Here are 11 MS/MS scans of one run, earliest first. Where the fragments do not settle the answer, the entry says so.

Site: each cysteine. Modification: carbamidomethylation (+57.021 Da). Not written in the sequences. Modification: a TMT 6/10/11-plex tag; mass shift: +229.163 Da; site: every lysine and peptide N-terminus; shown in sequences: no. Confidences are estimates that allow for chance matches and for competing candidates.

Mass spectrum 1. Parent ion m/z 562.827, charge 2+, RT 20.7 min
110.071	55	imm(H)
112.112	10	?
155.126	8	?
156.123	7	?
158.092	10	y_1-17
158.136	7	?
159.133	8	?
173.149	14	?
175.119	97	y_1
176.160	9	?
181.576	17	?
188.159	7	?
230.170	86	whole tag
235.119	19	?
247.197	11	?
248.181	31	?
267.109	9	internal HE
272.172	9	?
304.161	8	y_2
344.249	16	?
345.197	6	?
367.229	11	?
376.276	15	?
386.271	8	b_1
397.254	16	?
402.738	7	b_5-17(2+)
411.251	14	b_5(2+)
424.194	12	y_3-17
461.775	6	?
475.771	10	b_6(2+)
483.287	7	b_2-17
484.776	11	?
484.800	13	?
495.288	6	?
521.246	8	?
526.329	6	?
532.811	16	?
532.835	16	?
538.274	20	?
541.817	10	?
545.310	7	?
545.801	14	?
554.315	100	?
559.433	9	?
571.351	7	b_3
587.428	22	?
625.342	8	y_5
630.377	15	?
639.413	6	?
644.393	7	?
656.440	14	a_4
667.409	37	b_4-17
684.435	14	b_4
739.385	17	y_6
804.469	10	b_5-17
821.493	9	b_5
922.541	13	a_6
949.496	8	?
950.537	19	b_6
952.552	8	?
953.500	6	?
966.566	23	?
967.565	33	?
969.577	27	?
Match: RNALHER (0.99)
Formula: C44[13C]4H82N17[15N]O13
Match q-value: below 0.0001
Protein: Spectrin alpha chain, non-erythrocytic 1 (Sptan1, P16546)
Protein positions: 555-561

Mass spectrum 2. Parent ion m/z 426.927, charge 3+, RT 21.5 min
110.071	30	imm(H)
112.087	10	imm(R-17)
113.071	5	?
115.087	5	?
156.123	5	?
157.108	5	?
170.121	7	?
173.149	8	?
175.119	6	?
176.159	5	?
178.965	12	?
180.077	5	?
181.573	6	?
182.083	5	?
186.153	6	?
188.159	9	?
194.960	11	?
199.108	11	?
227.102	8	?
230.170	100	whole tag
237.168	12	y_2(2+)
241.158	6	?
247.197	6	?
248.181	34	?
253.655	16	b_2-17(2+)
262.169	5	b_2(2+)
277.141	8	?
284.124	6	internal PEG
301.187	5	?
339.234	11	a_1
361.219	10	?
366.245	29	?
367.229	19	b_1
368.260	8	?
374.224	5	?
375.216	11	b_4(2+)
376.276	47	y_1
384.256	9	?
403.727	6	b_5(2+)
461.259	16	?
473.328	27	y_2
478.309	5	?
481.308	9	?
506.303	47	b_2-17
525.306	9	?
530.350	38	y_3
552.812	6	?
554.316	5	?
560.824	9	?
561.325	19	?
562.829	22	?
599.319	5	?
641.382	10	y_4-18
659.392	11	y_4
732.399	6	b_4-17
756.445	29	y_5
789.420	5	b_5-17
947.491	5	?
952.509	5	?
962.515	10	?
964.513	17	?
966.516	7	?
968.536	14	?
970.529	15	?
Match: HRPEGPK (0.99)
Formula: C51[13C]8H97N15[15N]2O14
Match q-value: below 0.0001
Protein: Muscarinic acetylcholine receptor M4 (Chrm4, P32211)
Protein positions: 228-234

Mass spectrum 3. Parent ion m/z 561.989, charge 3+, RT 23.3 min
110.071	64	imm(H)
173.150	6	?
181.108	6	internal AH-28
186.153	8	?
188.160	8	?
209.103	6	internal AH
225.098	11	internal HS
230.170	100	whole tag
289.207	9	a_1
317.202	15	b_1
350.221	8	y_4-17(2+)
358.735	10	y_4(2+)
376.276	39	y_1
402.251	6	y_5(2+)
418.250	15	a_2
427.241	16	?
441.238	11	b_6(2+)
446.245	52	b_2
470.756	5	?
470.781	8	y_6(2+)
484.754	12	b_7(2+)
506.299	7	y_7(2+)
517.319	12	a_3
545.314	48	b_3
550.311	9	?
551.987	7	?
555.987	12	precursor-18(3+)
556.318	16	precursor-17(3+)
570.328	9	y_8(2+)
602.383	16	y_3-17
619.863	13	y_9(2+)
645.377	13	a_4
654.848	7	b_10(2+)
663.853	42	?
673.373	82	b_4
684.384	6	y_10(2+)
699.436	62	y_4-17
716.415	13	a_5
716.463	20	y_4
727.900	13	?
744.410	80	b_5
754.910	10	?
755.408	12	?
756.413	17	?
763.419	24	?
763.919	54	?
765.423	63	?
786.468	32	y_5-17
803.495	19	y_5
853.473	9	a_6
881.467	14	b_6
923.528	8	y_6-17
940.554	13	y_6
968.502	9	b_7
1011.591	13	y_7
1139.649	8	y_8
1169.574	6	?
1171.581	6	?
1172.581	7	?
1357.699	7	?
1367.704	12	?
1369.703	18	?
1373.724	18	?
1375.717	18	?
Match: SEVQAHSPSRK (0.99)
Formula: C66[13C]8H124N20[15N]2O22
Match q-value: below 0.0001
Protein: Microtubule-associated protein 2 (Map2, P20357)
Protein positions: 1479-1489

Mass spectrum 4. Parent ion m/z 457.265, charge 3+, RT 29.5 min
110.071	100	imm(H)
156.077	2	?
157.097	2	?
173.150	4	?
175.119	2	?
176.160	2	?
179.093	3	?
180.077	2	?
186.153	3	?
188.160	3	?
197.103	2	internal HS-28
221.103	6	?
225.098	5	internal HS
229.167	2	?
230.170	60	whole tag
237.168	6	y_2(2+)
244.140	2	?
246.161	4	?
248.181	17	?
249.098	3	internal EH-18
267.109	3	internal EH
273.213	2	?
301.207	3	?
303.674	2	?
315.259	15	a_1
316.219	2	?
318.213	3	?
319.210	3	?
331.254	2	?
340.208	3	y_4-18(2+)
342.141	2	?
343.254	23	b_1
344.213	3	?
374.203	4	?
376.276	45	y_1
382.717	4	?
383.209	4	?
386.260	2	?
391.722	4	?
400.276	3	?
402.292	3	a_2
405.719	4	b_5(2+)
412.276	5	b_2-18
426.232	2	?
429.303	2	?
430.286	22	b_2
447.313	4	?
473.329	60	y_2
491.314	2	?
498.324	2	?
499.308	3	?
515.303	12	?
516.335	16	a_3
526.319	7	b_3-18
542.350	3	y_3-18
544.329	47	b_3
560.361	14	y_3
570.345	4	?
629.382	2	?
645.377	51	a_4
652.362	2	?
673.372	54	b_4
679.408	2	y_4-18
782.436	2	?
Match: ISNEHSPK (0.99)
Formula: C54[13C]8H102N14[15N]2O18
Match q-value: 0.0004
Protein: Disks large-associated protein 1 (Dlgap1, Q9D415)
Protein positions: 398-405

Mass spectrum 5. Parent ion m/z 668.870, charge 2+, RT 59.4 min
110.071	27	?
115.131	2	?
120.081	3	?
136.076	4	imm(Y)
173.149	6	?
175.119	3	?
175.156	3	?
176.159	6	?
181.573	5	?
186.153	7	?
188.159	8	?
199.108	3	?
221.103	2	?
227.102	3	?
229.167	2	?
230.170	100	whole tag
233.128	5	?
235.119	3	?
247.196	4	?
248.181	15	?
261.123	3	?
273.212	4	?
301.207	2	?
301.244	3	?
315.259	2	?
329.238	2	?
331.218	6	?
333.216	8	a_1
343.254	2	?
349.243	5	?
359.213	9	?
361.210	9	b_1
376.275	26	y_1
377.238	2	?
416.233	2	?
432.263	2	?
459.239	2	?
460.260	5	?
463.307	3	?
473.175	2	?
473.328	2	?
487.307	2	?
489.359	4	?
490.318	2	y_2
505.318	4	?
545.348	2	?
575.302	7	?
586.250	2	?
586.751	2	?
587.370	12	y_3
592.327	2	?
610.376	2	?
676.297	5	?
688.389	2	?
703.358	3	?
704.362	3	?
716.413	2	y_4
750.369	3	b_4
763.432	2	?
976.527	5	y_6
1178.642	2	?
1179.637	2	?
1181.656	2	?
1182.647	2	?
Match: MPYEPNK (0.99)
Formula: C55[13C]8H99N11[15N]2O16S
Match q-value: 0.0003
Protein: AT-rich interactive domain-containing protein 1B (Arid1b, E9Q4N7)
Protein positions: 1330-1336

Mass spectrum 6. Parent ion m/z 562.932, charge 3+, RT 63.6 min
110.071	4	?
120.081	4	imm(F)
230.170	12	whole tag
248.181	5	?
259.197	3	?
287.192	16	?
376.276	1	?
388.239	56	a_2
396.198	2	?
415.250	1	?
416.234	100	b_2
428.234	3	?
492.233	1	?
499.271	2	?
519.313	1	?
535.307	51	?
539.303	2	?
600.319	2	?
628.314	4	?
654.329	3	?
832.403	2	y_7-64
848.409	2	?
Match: EGPMFEAM(+15.99)IM(+15.99)NR (0.45); else EGPM(+15.99)FEAM(+15.99)IMNR (0.10); else none of these (0.45)
The site of the modification is ambiguous.

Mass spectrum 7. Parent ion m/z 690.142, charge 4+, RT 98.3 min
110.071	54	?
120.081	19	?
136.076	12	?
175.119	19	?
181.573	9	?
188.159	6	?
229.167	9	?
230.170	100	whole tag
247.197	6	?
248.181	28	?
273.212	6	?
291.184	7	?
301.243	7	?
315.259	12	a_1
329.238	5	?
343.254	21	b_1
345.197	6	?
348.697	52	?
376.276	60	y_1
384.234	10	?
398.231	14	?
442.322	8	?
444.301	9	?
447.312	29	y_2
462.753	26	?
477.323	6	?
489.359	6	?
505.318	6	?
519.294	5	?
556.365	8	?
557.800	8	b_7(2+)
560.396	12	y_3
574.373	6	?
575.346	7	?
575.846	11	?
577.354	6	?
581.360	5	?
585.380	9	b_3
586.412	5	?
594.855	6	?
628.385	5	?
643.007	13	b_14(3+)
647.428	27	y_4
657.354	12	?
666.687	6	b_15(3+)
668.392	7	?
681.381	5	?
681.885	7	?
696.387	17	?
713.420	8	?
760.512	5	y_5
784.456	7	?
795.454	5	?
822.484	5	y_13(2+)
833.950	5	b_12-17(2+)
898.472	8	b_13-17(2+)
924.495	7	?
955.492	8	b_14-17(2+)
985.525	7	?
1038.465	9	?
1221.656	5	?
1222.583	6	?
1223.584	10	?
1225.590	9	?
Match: LLEEERDQRLTAENALSLAK (0.90)
Formula: C113[13C]8H207N31[15N]2O39
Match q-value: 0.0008
Protein: Golgb1 protein (Golgb1, B2RWW2)
Protein positions: 3135-3154

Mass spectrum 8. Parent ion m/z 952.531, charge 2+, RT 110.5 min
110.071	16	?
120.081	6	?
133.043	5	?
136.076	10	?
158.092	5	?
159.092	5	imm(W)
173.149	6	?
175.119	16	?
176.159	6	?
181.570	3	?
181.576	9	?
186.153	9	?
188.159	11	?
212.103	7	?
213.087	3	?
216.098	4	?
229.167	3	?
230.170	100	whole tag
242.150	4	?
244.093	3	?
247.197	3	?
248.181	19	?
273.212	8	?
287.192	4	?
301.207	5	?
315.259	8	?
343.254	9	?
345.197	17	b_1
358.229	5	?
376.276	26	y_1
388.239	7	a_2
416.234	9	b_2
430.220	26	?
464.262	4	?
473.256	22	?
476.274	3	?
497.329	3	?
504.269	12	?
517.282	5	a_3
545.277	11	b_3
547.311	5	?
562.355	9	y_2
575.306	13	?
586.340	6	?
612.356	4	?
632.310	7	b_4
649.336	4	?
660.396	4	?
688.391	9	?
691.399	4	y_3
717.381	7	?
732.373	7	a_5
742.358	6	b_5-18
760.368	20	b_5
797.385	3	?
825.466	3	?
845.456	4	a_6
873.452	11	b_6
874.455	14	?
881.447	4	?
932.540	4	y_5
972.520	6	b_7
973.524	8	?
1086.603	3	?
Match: DAESQLVLQEWK (0.99)
Formula: C80[13C]8H140N18[15N]2O26
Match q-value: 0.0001

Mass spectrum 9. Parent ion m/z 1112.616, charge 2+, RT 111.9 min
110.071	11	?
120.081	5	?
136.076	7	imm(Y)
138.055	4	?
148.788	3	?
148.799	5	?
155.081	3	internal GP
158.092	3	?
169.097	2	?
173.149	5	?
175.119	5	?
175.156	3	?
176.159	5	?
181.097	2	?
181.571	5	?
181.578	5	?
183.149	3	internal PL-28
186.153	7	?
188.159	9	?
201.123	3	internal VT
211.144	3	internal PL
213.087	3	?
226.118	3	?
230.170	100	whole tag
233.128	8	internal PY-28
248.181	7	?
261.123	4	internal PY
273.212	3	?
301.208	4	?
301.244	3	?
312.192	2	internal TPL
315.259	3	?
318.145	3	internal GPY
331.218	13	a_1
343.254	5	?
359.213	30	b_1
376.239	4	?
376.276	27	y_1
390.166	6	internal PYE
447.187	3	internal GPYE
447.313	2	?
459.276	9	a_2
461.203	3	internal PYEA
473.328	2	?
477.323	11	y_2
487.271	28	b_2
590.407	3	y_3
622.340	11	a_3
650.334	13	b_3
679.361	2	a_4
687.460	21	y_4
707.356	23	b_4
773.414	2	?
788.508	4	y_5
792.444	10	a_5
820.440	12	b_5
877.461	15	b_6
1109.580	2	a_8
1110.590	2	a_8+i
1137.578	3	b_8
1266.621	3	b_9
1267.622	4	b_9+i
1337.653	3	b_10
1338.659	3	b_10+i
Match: EQYGLGPYEAVTPLTK (0.99)
Formula: C97[13C]8H164N20[15N]2O30
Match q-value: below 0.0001

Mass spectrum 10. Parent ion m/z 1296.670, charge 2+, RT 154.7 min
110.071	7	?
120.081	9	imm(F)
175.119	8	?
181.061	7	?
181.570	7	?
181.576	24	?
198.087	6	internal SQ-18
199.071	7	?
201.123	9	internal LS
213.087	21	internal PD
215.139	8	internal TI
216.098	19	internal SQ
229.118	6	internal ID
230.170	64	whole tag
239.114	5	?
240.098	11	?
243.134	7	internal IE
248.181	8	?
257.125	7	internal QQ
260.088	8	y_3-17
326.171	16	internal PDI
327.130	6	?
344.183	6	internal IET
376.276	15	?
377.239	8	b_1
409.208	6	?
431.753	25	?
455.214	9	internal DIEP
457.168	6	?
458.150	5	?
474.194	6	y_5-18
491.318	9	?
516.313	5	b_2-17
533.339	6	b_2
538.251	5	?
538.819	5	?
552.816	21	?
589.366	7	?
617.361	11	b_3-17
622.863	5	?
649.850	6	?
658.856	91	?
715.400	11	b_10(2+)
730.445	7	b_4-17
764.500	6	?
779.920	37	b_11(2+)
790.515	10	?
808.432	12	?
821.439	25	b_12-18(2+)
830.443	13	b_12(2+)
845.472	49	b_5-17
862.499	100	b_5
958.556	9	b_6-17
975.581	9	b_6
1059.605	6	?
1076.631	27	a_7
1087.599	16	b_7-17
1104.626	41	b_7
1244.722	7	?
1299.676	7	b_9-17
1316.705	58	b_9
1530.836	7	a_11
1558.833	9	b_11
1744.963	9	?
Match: FRTIDIEPDIETLLSQQSGNS (0.90)
Formula: C109[13C]4H183N28[15N]O40
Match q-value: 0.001
Protein: Glutathione peroxidase 1 (Gpx1, P11352)
Protein positions: 181-201

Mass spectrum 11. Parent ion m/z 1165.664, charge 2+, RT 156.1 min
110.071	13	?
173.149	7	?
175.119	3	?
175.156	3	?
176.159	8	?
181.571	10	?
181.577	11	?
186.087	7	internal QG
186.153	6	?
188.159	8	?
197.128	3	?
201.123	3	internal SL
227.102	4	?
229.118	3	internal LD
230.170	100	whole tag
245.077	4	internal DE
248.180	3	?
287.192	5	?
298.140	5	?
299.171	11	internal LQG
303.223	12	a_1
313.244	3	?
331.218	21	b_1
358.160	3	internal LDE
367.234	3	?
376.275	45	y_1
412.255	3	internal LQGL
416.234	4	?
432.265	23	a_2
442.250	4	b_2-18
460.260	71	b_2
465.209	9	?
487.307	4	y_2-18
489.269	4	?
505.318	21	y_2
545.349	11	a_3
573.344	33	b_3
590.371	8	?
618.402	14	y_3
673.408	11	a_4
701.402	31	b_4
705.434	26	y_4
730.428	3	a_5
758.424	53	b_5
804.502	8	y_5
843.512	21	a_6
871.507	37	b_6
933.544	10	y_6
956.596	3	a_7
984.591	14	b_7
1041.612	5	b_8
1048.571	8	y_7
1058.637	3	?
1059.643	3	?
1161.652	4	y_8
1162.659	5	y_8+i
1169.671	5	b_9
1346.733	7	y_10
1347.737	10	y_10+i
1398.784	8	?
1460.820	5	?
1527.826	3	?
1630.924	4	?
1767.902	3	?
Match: TELQGLIGQLDEVSLEK (0.99)
Formula: C97[13C]8H178N22[15N]2O34
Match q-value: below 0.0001
Protein: BAG family molecular chaperone regulator 5 (Bag5, Q8CI32)
Protein positions: 308-324

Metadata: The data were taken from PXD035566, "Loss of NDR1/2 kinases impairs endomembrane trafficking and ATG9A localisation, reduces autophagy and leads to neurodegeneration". The sample was sourced from Mus musculus. The study asks how loss of the kinases NDR1 and NDR2 in neurons affects brain proteostasis, endocytosis and autophagy. Hippocampi from five neuron-specific Ndr1/2 double knockout mice and five control littermates at postnatal day 20 were TMT 10-plex labelled and analysed for total proteome and phosphoproteome. Only two runs are deposited: one high-pH fraction of the total proteome acquired with two fragmentation methods. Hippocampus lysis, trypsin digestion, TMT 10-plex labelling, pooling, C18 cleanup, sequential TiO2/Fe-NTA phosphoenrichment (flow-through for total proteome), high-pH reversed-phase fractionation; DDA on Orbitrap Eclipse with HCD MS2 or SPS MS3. Conditions of this sample: strain: C57BL/6J background; material: hippocampus; time: postnatal day 20; extract: total proteome (phospho-enrichment flow-through), high-pH reversed-phase fraction; tmt mix: 5 control and 5 Ndr1/2 double knockout hippocampi; fraction: high-pH fraction 4. Enzyme: trypsin. Fragmentation by HCD; spectra measured on Orbitrap Eclipse.